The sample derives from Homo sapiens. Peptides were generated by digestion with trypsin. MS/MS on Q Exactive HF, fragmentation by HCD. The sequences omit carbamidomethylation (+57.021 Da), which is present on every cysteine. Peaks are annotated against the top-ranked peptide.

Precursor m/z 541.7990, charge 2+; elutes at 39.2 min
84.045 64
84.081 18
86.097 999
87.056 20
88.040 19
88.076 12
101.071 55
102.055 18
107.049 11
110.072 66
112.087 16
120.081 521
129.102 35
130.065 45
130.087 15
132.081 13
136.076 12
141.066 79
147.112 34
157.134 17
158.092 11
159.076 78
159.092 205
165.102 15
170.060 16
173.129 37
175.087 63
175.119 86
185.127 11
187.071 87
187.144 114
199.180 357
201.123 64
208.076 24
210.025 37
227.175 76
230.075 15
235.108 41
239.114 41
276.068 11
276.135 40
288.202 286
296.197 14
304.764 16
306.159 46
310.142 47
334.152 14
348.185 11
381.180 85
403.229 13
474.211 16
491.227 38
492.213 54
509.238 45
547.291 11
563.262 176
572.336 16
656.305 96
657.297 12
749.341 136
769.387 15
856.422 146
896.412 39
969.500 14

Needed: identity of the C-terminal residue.
K, lysine.

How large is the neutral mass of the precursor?
1081.583 Da; that is (m/z − 1.00728) times 2.

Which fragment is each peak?
147.112 (y1+ +K), 310.142 (y2+ +M(diox)), 381.180 (y3+ +A), 509.238 (y4+ +Q), 656.305 (y5+ +F), 769.387 (y6+ +L), 856.422 (y7+ +S), 969.500 (y8+ +I), 227.175 (b2+ +LI), 129.102 (y1-H2O+), 130.087 (y1-NH3+), 491.227 (y4-H2O+), 492.213 (y4-NH3+), 296.197 (b3-H2O+), 199.180 (a2+), 173.129 (IS-CO internal), 201.123 (IS internal), 276.135 (FQ internal), 84.045 (Imm-Q-NH3), 84.081 (Imm-K-NH3), 86.097 (Imm-L/I), 101.071 (Imm-Q), 120.081 (Imm-F)

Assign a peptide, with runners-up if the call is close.
LISLFQAM(diox)K
ID confidence: 90%
Alternatives: -